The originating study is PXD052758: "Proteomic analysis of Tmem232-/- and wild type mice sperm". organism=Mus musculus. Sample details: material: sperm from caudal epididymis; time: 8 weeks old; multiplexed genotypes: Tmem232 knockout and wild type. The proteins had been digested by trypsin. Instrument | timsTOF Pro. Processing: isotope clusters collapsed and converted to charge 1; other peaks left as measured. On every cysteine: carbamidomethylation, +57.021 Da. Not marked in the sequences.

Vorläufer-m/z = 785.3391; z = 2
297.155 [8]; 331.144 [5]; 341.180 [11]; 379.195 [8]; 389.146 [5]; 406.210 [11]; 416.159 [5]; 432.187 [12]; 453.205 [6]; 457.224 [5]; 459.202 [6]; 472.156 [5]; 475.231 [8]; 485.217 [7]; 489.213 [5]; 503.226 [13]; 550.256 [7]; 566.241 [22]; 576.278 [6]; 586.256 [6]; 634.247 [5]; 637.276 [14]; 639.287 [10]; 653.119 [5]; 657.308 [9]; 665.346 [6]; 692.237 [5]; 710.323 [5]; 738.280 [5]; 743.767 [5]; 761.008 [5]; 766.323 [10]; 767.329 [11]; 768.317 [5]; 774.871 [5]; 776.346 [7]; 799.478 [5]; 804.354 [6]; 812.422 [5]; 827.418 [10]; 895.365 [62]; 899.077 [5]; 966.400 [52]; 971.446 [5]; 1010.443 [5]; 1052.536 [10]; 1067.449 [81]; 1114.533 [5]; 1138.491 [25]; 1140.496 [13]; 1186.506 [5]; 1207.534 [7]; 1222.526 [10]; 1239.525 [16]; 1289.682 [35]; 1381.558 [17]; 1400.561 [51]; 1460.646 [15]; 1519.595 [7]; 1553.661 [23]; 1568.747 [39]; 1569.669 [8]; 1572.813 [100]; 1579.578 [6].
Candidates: {"GICTATAEEACMAGK": "99%"}
Modifications: only the fixed ones | Molecular formula: C61H104N18O24S3 | Cleavages seen: 9 of 14 | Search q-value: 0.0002 | Protein match: Prostate and testis expressed 1 (Pate1, E9Q658) | Residues: 64-78 | Species: Mus musculus | Measured neutral mass: 1568.664 Da | Residues whose order the peaks leave open: G1-C3, M12-K15
Interpreted peaks: 331.144 -> b3 | 406.210 -> y4 | 432.187 -> b4 | 475.231 -> a5 | 485.217 -> b5-H2O | 503.226 -> b5 | 566.241 -> y5 | 586.256 -> b6-H2O | 637.276 -> y6 | 657.308 -> b7-H2O | 766.323 -> y7 | 804.354 -> b8 | 895.365 -> y8 | 966.400 -> y9 | 1067.449 -> y10 | 1138.491 -> y11 | 1239.525 -> y12 | 1381.558 -> y13-H2O | 1569.669 -> precursor